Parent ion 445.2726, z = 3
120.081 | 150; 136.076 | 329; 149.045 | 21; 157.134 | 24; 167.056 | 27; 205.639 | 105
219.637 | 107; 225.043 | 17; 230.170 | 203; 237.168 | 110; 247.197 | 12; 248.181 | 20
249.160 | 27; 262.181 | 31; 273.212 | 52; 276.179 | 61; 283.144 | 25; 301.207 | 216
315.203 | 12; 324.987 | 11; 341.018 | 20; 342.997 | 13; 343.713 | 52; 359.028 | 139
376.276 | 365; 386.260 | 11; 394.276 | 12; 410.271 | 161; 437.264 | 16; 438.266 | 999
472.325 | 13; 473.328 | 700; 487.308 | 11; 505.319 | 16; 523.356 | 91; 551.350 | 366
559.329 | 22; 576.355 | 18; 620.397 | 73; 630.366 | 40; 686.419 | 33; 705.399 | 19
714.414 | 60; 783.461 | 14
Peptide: [TMT6plex]-AHLYFPK[TMT6plex]
Confidence: 99%
Competing matches: none
Modified residues: a TMT 6/10/11-plex tag on the N-terminus and a TMT 6/10/11-plex tag on K7
Formula: C60[13C]8H102N12[15N]2O13
Mass error: -0.0 ppm
Explained intensity: 85%
Backbone bonds with an ion: 6 of 6
Source protein: E2 ubiquitin-conjugating enzyme (BcDNA:RE63412, Q8SYG3)
Residues whose order the peaks leave open: none
Matched peaks: 438.266 (b2), 473.328 (y2), 551.350 (b3), 376.276 (y1), 136.076 (Imm-Y), 301.207 (b1), 230.170 (cleaved tag), 410.271 (a2), 120.081 (Imm-F), 237.168 (y2++), 219.637 (b2++), 523.356 (a3), 620.397 (y3), 276.179 (b3++), 714.414 (b4), 273.212 (a1), 686.419 (a4), 783.461 (y4)

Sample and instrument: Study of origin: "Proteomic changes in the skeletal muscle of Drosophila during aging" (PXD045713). Sample organism: Drosophila melanogaster. Sample details: run type: fraction series; strain: w1118; material: thorax (skeletal muscle), male; mixed conditions: age 1 week and 8 weeks; fraction: 13. Proteolysis was carried out with trypsin. Tandem mass spectra were obtained on Orbitrap Fusion by means of HCD fragmentation.